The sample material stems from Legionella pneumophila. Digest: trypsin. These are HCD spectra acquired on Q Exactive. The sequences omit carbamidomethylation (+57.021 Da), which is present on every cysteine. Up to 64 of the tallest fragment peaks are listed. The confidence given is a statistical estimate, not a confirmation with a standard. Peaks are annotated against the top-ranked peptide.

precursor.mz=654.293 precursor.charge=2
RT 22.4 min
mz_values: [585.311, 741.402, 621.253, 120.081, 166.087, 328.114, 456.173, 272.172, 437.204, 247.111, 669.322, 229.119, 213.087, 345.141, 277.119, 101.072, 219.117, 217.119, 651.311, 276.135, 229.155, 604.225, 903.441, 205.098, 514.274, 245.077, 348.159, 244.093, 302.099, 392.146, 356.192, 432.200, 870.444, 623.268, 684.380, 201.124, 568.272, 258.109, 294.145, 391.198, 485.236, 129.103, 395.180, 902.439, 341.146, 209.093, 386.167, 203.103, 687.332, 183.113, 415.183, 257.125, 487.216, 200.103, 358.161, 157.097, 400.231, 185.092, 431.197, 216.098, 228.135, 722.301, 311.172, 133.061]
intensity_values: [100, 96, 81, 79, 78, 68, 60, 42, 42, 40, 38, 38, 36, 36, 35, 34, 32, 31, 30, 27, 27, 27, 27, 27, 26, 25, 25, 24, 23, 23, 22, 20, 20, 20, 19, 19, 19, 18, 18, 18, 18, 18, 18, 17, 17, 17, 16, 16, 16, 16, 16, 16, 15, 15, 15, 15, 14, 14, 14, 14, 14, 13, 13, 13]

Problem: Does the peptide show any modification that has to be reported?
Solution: No reportable modification.

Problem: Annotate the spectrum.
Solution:
166.087: y1+
294.145: y2+
621.253: y5+
722.301: y6+
228.135: b3+
356.192: b4+
485.236: b5+
687.332: b7+
276.135: y2-H2O+
277.119: y2-NH3+
392.146: y3-NH3+
604.225: y5-NH3+
568.272: b6-H2O+
669.322: b7-H2O+
328.114: internal PDD
415.183: internal TTPD
456.173: internal PDDQ
101.072: Imm-Q
120.081: Imm-F

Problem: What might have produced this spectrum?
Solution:
  IGGQETTPDDQF: 0.99

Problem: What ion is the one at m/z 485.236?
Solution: The peak at m/z 485.236 is assigned to b5+, which represents the first 5 residues (IGGQE), charge 1+.

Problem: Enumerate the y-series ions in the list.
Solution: y1, y2, y5 and y6.